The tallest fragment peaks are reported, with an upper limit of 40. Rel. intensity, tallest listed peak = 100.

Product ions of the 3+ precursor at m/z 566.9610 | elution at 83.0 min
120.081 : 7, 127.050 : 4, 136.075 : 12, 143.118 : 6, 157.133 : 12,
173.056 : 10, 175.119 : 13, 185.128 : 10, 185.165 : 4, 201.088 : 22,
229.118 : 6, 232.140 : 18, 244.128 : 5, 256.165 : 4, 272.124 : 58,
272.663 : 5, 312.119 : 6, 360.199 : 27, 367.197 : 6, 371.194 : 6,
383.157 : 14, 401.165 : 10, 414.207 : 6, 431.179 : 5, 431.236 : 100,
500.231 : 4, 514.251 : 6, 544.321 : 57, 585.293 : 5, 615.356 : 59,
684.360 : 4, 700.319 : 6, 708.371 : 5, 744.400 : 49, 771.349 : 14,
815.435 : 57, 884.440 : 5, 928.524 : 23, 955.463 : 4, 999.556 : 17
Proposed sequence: GDVVEEAALAEALAQGR
Assignment confidence: 99%
Formula: C71H119N21O27; Precursor mass error: +1.6 ppm; Share of listed intensity explained: 87%; Backbone bonds with an ion: 14 of 16; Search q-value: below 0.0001; From protein: D-isomer specific 2-hydroxyacid dehydrogenase, NAD-binding protein (Pden_2196, A1B444); Location: 236-252; Protein's organism: Paracoccus denitrificans
Ions assigned:
- 431.236: y4
- 615.356: y6
- 272.124: b3
- 815.435: y8
- 544.321: y5
- 744.400: y7
- 360.199: y3
- 928.524: y9
- 201.088: internal EA
- 232.140: y2
- 999.556: y10
- 771.349: b8
- 175.119: y1
- 157.133: internal AL-CO
- 173.056: b2
- 185.128: internal AL
- 401.165: internal EEAA
- 371.194: b4
- 700.319: b7
- 229.118: internal VE
- 414.207: y4-NH3
- 244.128: a3
- 272.663: y5 2+
- 884.440: b9
- 256.165: internal AAL
- 500.231: b5

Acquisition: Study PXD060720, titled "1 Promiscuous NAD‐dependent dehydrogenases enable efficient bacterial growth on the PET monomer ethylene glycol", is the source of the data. Sample organism: Paracoccus denitrificans SD1. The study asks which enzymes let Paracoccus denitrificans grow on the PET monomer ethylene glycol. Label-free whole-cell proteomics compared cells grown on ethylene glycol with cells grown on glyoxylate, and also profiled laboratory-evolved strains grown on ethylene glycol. Conditions of this sample: material: cells. For digestion, trypsin was used. Acquisition: HCD on Orbitrap Exploris 480.